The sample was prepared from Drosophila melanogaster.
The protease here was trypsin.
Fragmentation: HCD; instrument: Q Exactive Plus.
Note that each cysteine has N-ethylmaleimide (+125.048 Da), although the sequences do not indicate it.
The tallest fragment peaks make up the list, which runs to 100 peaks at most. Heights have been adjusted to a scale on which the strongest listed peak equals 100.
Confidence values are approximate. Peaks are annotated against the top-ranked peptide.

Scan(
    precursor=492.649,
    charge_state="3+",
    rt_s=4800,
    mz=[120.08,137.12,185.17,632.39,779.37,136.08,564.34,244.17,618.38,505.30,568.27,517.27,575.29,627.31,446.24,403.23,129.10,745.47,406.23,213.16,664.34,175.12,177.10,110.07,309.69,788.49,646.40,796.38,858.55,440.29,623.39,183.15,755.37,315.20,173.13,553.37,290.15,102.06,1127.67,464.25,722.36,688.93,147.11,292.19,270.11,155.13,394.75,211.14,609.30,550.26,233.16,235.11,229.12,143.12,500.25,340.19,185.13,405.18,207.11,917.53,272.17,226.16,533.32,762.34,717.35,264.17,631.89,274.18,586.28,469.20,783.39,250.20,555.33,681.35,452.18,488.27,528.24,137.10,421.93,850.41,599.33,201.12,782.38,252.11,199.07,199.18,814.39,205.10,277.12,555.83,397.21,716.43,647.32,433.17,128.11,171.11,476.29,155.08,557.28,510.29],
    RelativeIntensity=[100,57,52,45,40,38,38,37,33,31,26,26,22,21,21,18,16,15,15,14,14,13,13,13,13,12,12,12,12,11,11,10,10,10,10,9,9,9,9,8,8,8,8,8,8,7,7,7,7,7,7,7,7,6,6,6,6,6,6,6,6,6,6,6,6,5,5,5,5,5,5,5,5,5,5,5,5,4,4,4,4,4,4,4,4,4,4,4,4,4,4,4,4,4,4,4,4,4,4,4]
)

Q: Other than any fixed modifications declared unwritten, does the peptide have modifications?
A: Yes, as follows: a heavy SILAC label on K3 and a heavy SILAC label on K13.

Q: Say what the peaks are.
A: 155.13 is y1 +K(+8.01); 292.19 is y2 +H; 406.23 is y3 +N; 505.30 is y4 +V; 618.38 is y5 +L; 309.69 is y5++; 788.49 is y7 +GL; 394.75 is y7++; 917.53 is y8 +E; 1127.67 is y10 +PL; 564.34 is y10++; 632.39 is y11++ +K(+8.01); 421.93 is y11+++; 688.93 is y12++ +I; 213.16 is b2 +VI; 745.47 is b7; 858.55 is b8 +L; 137.12 is y1-H2O; 274.18 is y2-H2O; 488.27 is y4-NH3; 555.33 is y10-H2O++; 555.83 is y10-NH3++; 623.39 is y11-H2O++; 185.17 is a2; 340.19 is PLE internal; 397.21 is PLEG internal; 440.29 is LLVN internal; 476.29 is K(+8.01)PLE internal; 510.29 is PLEGL internal; 102.06 is immonium E; 110.07 is immonium H

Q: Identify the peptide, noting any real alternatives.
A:
1. VIK(+8.01)PLEGLLVNHK(+8.01)	99%